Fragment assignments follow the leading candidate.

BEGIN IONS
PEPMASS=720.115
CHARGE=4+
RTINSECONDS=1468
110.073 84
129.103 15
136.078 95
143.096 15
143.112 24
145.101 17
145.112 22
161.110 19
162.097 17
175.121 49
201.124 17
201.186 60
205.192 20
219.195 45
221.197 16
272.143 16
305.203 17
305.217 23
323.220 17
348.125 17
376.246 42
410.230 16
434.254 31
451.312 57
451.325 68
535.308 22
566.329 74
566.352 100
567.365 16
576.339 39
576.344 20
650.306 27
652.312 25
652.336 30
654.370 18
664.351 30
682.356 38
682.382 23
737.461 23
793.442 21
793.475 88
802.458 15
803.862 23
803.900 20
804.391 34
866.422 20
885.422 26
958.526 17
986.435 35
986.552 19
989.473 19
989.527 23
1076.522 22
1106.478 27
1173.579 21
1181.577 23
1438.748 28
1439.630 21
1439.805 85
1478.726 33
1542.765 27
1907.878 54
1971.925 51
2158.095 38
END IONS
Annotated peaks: 451.31 (y1), 566.35 (y2), 793.48 (y5), 376.25 (b1), 652.34 (b3), 866.42 (b5), 1478.73 (b10), 803.90 (b11 2+), 885.42 (b12 2+), 1971.93 (b14), 986.44 (b14 2+), 136.08 (imm. Y)
Top hit: (itraq8)-AM(ox)EVDERPTEQYSDIGGLDK(itraq8)
Confidence: confident
Next best: none found
Modified residues: an iTRAQ 8-plex tag on the N-terminus, oxidation on M2 and an iTRAQ 8-plex tag on K20
Protein: AAA+ ATPase domain-containing protein (PSMC3, A0ABI7ZBW6)
Position in protein: 174-193
Protein's organism: Felis catus
Precursor neutral mass: 2876.431 Da

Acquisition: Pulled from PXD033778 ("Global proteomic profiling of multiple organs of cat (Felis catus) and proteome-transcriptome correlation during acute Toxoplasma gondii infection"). The sample material stems from Felis catus. Digest: trypsin. Instrument used: TripleTOF 5600.